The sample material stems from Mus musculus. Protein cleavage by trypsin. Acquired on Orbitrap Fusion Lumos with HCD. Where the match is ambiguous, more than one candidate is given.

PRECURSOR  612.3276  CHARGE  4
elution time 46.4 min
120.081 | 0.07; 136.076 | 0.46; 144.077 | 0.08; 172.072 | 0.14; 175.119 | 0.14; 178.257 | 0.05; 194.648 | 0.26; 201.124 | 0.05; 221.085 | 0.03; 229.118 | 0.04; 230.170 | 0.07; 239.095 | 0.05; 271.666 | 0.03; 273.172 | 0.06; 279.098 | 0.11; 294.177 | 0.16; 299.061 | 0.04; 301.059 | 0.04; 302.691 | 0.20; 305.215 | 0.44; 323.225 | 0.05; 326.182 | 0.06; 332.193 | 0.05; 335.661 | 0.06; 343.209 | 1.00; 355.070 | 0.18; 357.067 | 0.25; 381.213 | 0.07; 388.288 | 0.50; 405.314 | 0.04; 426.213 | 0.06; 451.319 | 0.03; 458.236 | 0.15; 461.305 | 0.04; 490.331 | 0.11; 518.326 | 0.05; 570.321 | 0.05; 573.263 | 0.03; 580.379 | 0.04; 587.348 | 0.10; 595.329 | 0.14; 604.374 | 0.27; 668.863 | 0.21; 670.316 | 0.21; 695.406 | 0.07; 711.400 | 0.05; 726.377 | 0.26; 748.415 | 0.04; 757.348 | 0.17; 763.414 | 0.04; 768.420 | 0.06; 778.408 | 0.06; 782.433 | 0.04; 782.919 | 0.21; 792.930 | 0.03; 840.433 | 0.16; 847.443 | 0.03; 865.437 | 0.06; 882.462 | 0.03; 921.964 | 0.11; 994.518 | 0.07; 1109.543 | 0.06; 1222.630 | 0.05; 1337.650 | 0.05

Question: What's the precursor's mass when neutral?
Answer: Neutral mass: 2445.281 Da; formula: (m/z − 1.00728) × 4.

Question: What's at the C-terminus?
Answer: R = arginine.

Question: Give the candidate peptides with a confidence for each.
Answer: NGK(+304.21)YDLDFK(+304.21)SPDDPAR
Match probability: 99%

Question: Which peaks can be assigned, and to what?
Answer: 120.081: Imm-F, 136.076: Imm-Y, 144.077: a2, 172.072: b2, 175.119: y1, 201.124: int(DL-CO), 229.118: int(DL), 279.098: int(YD), 294.177: b3-NH3++, 302.691: b3++, 305.215: whole tag, 326.182: y3-NH3, 335.661: y6++, 343.209: y3, 458.236: y4, 490.331: int(GK(+304.21)), 573.263: y5, 580.379: int(FK(+304.21)), 587.348: b3-NH3, 595.329: y8++, 604.374: b3, 668.863: y9++, 670.316: y6, 695.406: int(DFK(+304.21)), 711.400: int(K(+304.21)YD), 726.377: y10++, 757.348: y7, 768.420: int(GK(+304.21)YD), 782.433: int(DFK(+304.21)S), 782.919: y11++, 840.433: y12++, 865.437: b5-NH3, 882.462: b5, 921.964: y13++

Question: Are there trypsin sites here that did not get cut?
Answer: Missed cleavage count: 2; located after K3 and K9.

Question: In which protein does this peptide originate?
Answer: Beta-enolase (Eno3, P21550), residues 254 to 269.

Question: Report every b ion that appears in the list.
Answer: b2, b3 and b5.

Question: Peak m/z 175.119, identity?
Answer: Ion: y1. m/z: 175.119. Corresponds to the last residue (R), charge 1+.